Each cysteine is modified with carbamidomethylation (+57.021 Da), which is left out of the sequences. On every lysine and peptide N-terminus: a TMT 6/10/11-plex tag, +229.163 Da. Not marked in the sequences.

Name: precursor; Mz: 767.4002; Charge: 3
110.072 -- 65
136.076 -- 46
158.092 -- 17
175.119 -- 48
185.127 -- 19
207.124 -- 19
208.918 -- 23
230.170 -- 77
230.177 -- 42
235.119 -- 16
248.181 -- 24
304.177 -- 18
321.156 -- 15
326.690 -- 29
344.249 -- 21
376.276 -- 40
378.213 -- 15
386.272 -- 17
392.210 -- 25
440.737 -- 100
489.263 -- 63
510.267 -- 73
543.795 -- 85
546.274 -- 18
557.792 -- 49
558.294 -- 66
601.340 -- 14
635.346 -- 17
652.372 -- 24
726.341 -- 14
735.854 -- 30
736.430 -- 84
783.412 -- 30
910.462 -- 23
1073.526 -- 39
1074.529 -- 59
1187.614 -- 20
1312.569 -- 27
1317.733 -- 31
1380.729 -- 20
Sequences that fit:
1) RHEMPPHIYAITDTAYR - almost certain
PTMs: only the fixed ones | Share of listed intensity explained: 61% | Protein match: Myosin-9 (MYH9, P35579) | Protein positions: 143-159
Peak identities:
Imm-H 110.072
Imm-Y 136.076
y1-NH3+ 158.092
y1+ 175.119
int. AI 185.127
int. PH-CO 207.124
whole tag 230.170
int. PH 235.119
y2-NH3+ 321.156
b3++ 326.690
b1+ 386.272
b4++ 392.210
b5++ 440.737
b6++ 489.263
y4+ 510.267
b7++ 557.792
b7++ 13C 558.294
b3-NH3+ 635.346
b3+ 652.372
y6+ 726.341
b4+ 783.412
y8+ 910.462
y9+ 1073.526

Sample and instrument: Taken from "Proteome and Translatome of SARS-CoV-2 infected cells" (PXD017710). The sample derives from Homo sapiens. The sample: run type: fraction series; material: cells; fraction: 4. Proteins were subjected to digestion with trypsin. Fragmentation: HCD; instrument: Q Exactive HF.